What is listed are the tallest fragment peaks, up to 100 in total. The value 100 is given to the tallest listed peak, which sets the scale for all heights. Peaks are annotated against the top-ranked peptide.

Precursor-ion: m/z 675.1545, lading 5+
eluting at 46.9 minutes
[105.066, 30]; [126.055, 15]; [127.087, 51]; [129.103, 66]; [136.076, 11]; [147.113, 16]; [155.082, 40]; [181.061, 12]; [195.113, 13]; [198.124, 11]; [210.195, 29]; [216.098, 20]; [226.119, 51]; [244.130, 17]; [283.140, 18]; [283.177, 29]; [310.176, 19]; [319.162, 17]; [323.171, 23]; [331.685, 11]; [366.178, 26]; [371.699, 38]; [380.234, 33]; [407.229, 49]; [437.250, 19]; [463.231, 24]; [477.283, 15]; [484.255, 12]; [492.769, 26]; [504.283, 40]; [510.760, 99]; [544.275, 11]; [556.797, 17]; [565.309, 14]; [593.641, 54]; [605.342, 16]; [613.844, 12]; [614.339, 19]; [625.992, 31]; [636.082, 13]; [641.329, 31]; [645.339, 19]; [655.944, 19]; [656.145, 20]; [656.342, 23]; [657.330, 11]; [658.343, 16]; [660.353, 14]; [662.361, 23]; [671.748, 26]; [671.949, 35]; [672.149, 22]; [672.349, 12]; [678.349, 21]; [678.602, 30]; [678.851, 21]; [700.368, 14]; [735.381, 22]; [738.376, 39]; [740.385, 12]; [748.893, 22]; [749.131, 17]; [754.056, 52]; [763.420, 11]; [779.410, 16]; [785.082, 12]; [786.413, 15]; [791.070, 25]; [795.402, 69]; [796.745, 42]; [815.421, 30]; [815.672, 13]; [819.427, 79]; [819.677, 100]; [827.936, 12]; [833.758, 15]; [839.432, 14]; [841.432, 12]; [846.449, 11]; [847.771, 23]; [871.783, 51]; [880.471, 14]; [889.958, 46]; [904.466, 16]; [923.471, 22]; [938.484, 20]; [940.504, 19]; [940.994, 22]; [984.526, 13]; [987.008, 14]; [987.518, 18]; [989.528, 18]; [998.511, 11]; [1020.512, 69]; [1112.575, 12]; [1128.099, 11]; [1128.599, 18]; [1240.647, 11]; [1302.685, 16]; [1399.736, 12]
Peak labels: y1 +K at 147.113, y3 +GD at 319.162, y5 +PQ at 544.275, y6 +P at 641.329, y7 +P at 738.376, y8 +G at 795.402, y10 +PQ at 1020.512, y10^2 at 510.760, y13 +PGK at 1302.685, y14 +P at 1399.736, y14^2 at 700.368, y23^3 at 754.056, y24^3 +Q at 796.745, y25^3 +Q at 839.432, y26^3 +P at 871.783, b2 +PP at 195.113, b4 +GK at 380.234, b5 +P at 477.283, b6 +Q at 605.342, b7 +G at 662.361, b7^2 at 331.685, b10 +PPQ at 984.526, b10^2 at 492.769, b11^2 +Q at 556.797, b15^2 at 748.893, b18^2 +PQG at 889.958, b18^3 at 593.641, b19^2 +P at 938.484, b19^3 at 625.992, b20^2 +P at 987.008, b20^3 at 658.343, y1-H2O at 129.103, y2-H2O at 244.130, b7-NH3 at 645.339, b7-NH3^2 at 323.171, b8-NH3^2 at 371.699, b10-NH3^2 at 484.255, parent-NH3^5 at 671.748, int PG-CO at 127.087, int PG at 155.082, int PQ-CO at 198.124, int PQ at 226.119, int PQG at 283.140, int PGK at 283.177, int PGKPQG at 565.309, parent-NH3^5 iso1 at 671.949, parent-NH3^5 iso2 at 672.149, parent-NH3^5 iso3 at 672.349, b20^2 iso1 at 987.518
Shortlist: {"PPGKPQGPPQQGGNRPQGPPPPGKPQGPPPQGDK": "near certain"}
PTMs: none
Elemental formula: C148H231N47O44
Calculated monoisotopic mass: 3370.7283 Da
Protein's organism: Homo sapiens
Observed mass: 3370.736 Da

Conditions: Species of origin: Homo sapiens. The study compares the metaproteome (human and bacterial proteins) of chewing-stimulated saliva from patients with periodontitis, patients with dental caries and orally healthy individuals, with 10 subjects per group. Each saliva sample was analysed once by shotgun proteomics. Conditions of this sample: material: stimulated saliva; extract: LysC and trypsin digest; method: nano-LC C18 reversed phase, Q Exactive HF, top12 DDA HCD. Fragmented using HCD.